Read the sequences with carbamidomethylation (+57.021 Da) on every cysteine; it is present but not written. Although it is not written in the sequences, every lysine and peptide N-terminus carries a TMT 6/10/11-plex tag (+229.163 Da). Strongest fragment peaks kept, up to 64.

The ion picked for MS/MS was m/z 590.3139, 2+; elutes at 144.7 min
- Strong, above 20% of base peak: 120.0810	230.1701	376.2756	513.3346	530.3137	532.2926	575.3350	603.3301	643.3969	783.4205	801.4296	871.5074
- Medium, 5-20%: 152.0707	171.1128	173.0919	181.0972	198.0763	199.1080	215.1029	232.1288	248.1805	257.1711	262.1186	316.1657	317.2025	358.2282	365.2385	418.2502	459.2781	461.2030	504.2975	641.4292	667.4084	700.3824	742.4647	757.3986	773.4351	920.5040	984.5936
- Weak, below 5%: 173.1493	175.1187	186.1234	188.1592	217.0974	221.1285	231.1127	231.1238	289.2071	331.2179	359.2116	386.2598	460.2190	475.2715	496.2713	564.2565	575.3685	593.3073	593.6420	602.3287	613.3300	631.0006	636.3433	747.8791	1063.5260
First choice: STGGAPTFNV
How sure: 99%
Runners-up: none
PTMs: only the fixed ones; Elemental formula: C49[13C]4H83N12[15N]O17; Monoisotopic mass: 1178.6134 Da; Explained intensity: 54%; Protein match: Profilin-1 (PFN1, P07737); Specificity: one end was not made by the enzyme; Residues whose order the peaks leave open: N9-V10
Fragment ions: b5 (603.3301) | b4 (532.2926) | a5 (575.3350) | immonium F (120.0810) | whole tag (230.1701) | b7 (801.4296) | b7-18 (783.4205) | y2-17 (215.1029) | a7 (773.4351) | y2 (232.1288) | b2 (418.2502) | b1 (317.2025) | b6 (700.3824) | a4 (504.2975) | b3 (475.2715) | int(PTFN) (460.2190) | a1 (289.2071)

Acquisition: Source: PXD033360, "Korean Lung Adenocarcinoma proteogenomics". Taxon: Homo sapiens. The sample: material: lung tissue; clinical group: never-smoker lung adenocarcinoma without EGFR or ALK alteration; extract: tryptic peptides, high-pH reversed-phase fraction, global proteome; fraction: 10. Protease: trypsin. Run on Q Exactive, fragmented with HCD.